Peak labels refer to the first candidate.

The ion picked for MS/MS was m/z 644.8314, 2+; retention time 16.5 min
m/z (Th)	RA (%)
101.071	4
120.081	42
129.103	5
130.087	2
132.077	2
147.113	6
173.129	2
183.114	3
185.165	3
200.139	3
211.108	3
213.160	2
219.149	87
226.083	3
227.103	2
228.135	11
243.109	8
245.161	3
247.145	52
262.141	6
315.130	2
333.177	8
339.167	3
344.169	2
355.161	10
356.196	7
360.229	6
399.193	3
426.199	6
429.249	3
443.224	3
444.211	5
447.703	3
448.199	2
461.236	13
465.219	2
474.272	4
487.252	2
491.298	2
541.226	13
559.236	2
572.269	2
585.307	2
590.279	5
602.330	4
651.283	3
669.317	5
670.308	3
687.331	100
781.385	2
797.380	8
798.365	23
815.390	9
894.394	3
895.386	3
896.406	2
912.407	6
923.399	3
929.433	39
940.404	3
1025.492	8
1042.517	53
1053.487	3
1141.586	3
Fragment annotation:
- y1, 147.11
- y2, 262.14
- y3, 333.18
- y4, 461.24
- y5, 590.28
- y6, 687.33
- y6^2, 344.17
- y7, 815.39
- y8, 929.43
- y8^2, 465.22
- y9, 1042.52
- y10, 1141.59
- b2, 247.15
- b3, 360.23
- b4, 474.27
- b5, 602.33
- y1-H2O, 129.10
- y1-NH3, 130.09
- y4-H2O, 443.22
- y4-NH3, 444.21
- y5-H2O, 572.27
- y6-H2O, 669.32
- y6-NH3, 670.31
- y7-H2O, 797.38
- y7-NH3, 798.37
- y7-H2O^2, 399.19
- y8-NH3, 912.41
- y9-NH3, 1025.49
- b5-NH3, 585.31
- a2, 219.15
- int. VL-CO, 185.17
- int. LN-CO, 200.14
- int. VL, 213.16
- int. PE, 227.10
- int. LN, 228.14
- int. NQ, 243.11
- int. QAD, 315.13
- int. QPE, 355.16
- int. LNQ, 356.20
- int. PEQA, 426.20
- int. PEQAD, 541.23
- imm. Q, 101.07
- imm. F, 120.08
Match: FVLNQPEQADK (very high, 99%)
Modified residues: none | Formula: C57H89N15O19 | Error: +1.8 ppm | Share of listed intensity explained: 92% | Backbone bonds with an ion: 10 of 10 | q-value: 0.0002 | Organism: Vibrio cholerae

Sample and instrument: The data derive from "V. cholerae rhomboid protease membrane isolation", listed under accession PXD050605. Sample from Vibrio cholerae O1 biovar El Tor str. N16961. Experimental condition: strain: N16961; material: membrane fraction; fraction: gel band 10. Protease for the digest: trypsin. Mass spectrometer: Orbitrap Fusion Lumos.